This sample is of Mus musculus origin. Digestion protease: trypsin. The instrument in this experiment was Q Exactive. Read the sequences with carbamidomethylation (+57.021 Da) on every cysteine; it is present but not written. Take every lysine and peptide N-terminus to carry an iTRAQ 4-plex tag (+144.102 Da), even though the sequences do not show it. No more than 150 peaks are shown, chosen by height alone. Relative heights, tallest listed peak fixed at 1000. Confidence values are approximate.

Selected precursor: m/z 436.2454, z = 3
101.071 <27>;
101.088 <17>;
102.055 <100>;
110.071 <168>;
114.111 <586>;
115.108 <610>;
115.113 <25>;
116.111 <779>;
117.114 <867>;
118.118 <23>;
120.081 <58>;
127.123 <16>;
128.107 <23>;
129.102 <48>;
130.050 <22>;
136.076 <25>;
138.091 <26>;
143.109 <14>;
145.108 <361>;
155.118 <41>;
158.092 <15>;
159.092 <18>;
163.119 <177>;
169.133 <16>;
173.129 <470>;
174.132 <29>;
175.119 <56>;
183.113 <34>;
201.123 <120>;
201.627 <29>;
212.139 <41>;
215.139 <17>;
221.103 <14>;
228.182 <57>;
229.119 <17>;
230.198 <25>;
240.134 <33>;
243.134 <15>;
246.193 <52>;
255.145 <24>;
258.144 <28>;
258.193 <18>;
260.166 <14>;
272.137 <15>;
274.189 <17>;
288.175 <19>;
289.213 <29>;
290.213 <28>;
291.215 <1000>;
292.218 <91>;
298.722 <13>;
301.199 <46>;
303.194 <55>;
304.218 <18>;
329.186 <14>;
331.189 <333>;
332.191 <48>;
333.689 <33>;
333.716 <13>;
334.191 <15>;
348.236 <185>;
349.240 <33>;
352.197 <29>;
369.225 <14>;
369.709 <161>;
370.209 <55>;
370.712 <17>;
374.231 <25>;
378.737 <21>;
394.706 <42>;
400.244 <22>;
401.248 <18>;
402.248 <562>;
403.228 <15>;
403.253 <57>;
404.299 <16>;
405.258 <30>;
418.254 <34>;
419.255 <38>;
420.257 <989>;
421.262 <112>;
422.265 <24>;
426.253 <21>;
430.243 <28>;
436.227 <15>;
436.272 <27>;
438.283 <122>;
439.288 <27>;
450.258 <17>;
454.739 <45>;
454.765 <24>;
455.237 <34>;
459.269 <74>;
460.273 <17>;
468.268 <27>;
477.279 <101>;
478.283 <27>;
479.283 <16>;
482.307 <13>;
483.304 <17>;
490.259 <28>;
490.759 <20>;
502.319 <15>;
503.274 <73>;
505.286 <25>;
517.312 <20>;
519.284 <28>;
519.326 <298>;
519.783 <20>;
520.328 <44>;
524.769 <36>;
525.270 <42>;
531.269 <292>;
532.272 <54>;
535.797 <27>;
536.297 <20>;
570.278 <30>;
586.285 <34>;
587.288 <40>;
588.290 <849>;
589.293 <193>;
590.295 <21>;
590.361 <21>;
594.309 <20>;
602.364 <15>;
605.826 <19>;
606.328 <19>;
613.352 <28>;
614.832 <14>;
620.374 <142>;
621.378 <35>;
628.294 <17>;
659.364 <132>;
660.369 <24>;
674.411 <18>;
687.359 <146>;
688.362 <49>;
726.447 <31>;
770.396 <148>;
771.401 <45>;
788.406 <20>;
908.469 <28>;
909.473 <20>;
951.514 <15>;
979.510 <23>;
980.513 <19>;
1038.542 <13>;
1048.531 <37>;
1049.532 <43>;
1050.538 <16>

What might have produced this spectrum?
WAEGVTVEK (confidence 99%)

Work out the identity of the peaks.
imm E (102.06) | tag reporter (114.11) | tag reporter (115.11) | tag reporter (115.11) | tag reporter (116.11) | tag reporter (117.11) | tag reporter isotope (118.12) | cleaved tag (145.11) | imm W (159.09) | internal VT-CO (173.13) | internal VT-CO isotope (174.13) | internal VT-H2O (183.11) | internal VT (201.12) | internal VE (229.12) | internal GVT-H2O (240.13) | internal GVT (258.14) | y3 2+ (260.17) | y1-NH3 (274.19) | y1 (291.22) | y1 isotope (292.22) | a1 (303.19) | b1 (331.19) | b1 isotope (332.19) | a2 (374.23) | y2-H2O (402.25) | y2-NH3 (403.23) | y2-H2O isotope (403.25) | y2 (420.26) | y2 isotope (421.26) | y2 2nd isotope (422.27) | precursor-H2O 3+ (430.24) | a3 (503.27) | y3 (519.33) | y3 isotope (520.33) | b3 (531.27) | b3 isotope (532.27) | b4-H2O (570.28) | b4 (588.29) | b4 isotope (589.29) | b4 2nd isotope (590.30) | y4-H2O (602.36) | y4 (620.37) | y4 isotope (621.38) | a5 (659.36) | a5 isotope (660.37) | b5 (687.36) | b5 isotope (688.36) | b6-H2O (770.40) | b6-H2O isotope (771.40) | b6 (788.41)

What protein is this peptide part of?
Calcium-binding tyrosine phosphorylation-regulated protein (Cabyr, Q9D424), residues 71 to 79.

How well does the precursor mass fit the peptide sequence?
m/z calculated: 436.2464. Resulting error: -2.2 ppm.

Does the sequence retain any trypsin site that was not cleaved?
No, none.